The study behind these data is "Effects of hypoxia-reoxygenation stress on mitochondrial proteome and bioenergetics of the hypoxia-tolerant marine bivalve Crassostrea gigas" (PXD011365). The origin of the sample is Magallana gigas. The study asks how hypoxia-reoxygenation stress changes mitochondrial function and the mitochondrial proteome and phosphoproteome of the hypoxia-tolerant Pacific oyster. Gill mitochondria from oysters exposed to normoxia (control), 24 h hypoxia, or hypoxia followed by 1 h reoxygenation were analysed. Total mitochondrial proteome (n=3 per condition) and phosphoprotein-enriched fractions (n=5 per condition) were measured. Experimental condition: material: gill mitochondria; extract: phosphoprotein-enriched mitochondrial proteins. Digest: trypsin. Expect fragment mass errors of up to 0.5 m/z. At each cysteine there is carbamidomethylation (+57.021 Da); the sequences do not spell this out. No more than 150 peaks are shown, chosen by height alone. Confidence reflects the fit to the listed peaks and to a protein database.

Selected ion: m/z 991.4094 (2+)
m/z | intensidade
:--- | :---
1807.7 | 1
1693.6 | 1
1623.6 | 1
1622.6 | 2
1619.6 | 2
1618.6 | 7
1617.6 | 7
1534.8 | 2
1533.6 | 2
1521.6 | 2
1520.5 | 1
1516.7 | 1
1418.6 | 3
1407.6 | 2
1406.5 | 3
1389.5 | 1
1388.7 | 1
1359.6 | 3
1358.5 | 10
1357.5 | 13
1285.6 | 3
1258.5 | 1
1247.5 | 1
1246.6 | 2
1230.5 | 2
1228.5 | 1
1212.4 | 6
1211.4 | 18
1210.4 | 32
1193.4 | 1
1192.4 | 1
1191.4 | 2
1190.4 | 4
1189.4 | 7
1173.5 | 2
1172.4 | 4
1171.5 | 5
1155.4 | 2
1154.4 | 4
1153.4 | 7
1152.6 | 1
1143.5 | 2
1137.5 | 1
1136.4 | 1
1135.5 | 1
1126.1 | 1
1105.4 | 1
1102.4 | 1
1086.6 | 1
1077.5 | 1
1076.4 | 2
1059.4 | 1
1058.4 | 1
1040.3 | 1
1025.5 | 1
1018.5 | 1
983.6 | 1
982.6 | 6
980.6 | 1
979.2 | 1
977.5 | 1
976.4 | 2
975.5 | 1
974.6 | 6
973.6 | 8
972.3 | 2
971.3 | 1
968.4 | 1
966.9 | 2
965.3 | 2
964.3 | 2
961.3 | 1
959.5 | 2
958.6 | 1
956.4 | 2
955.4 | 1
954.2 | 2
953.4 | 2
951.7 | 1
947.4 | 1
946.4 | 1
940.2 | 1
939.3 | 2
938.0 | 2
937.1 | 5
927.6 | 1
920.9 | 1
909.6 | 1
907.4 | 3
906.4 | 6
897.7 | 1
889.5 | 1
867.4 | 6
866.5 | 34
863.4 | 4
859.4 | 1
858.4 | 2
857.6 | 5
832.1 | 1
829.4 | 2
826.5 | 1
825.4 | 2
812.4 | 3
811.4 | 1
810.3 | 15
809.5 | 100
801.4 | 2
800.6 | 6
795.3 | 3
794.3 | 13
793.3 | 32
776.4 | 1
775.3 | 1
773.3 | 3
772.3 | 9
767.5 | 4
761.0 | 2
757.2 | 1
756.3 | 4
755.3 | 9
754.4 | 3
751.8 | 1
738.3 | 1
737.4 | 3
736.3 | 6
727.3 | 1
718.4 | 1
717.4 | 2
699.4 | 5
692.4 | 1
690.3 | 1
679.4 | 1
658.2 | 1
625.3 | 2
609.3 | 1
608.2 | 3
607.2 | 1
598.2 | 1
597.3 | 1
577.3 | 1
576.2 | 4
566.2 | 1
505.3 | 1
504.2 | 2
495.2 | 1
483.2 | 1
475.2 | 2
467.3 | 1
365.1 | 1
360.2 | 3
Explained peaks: 360.2 = y3+ +ANR, 475.2 = y4+ +D, 576.2 = y5+ +T, 736.3 = y6+ +C, 793.3 = y7+ +G, 906.4 = y8+ +I, 1153.4 = y10+ +CS, 1210.4 = y11+ +G, 1357.5 = y12+ +F, 1617.6 = y14+ +PY, 809.5 = y14++, 866.5 = y15++ +N, 625.3 = b5+, 772.3 = b6+ +F, 829.4 = b7+ +G, 1076.4 = b9+ +CS, 1189.4 = b10+ +I, 1406.5 = b12+ +GC, 976.4 = y9-NH3+, 608.2 = b5-NH3+, 755.3 = b6-NH3+, 812.4 = b7-NH3+, 1171.5 = b10-H2O+, 982.6 = precursor-H2O++, 577.3 = y5+ 13C, 609.3 = b5-NH3+ 13C, 737.4 = y6+ 13C, 756.3 = b6-NH3+ 13C, 773.3 = b6+ 13C, 794.3 = y7+ 13C, 907.4 = y8+ 13C, 977.5 = y9-NH3+ 13C, 1077.5 = b9+ 13C, 1154.4 = y10+ 13C, 1190.4 = b10+ 13C, 1211.4 = y11+ 13C, 1358.5 = y12+ 13C, 1407.6 = b12+ 13C, 1618.6 = y14+ 13C
Peptide: SYNPYFGCSIGCTDANR (0.99)
PTMs: only the fixed ones | Share of listed intensity explained: 64% | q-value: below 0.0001 | From protein: Signal peptide, CUB and EGF-like domain-containing protein 1 (CGI_10004590, K1PHT2) | Position in protein: 115-131